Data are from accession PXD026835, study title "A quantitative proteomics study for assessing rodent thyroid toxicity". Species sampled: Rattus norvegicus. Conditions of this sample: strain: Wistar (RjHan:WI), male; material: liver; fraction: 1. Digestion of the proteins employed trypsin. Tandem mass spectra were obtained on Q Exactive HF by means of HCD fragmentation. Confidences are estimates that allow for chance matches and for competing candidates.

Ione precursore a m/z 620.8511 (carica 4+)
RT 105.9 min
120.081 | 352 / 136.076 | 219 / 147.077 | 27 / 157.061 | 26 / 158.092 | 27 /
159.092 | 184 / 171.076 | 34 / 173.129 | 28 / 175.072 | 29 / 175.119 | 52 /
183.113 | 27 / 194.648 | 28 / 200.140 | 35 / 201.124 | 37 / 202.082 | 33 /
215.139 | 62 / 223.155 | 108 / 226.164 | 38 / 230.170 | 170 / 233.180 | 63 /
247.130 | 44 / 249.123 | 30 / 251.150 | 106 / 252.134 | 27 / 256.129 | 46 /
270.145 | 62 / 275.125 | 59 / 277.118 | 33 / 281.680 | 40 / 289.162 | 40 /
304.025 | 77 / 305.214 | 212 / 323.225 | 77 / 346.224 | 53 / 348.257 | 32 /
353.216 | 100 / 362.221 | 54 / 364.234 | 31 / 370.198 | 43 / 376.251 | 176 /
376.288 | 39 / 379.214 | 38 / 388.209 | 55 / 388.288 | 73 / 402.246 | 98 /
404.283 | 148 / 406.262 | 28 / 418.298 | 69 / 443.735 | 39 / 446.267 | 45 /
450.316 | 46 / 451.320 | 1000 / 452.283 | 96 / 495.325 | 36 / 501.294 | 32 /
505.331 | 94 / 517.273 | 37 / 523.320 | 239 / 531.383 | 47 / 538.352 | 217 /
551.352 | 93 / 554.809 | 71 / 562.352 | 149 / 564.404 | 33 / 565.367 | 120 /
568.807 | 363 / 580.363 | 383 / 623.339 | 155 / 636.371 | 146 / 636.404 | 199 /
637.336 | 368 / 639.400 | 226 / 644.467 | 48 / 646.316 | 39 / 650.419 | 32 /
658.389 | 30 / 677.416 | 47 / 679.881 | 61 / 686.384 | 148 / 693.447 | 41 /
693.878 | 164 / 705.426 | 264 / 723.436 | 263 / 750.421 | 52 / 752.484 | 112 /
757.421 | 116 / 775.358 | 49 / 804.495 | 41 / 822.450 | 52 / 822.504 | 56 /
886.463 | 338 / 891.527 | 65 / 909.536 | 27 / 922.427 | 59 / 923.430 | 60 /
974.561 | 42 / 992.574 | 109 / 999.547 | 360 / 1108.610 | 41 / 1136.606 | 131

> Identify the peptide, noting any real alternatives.
[TMTpro]-AFYAELHHIISSNLEK[TMTpro] 99%

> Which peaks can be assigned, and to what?
451.320 -> y1 | 580.363 -> y2 | 637.336 -> b8(2+) | 568.807 -> b7(2+) | 999.547 -> b6 | 120.081 -> imm F | 886.463 -> b5 | 523.320 -> b2 | 136.076 -> imm Y | 305.214 -> whole tag | 376.251 -> b1 | 693.878 -> b9(2+) | 562.352 -> y2-H2O | 686.384 -> b3 | 1136.606 -> b7 | 757.421 -> b4 | 223.155 -> int LH-CO | 251.150 -> int LH | 275.125 -> int HH | 388.209 -> int LHH | 750.421 -> b10(2+) | 247.130 -> int HH-CO | 1108.610 -> a7 | 693.447 -> y3 | 281.680 -> y2-H2O(2+) | 226.164 -> y1(2+) | 201.124 -> int IS | 495.325 -> a2 | 202.082 -> int SN | 501.294 -> int LHHI | 348.257 -> a1 | 364.234 -> int HII | 658.389 -> a3 | 175.072 -> int SS | 173.129 -> int IS-CO | 147.077 -> int SS-CO | 183.113 -> int IS-H2O | 157.061 -> int SS-H2O
Likely interfering peptide: [TMTpro]-FLASVSTVLTSK[TMTpro], charge 3, m/z 621.05; its peaks: 538.352 -> y2 | 565.367 -> b2 | 636.404 -> b3 | 639.400 -> y3 | 723.436 -> b4 | 752.484 -> y4 | 822.504 -> b5 | 909.536 -> b6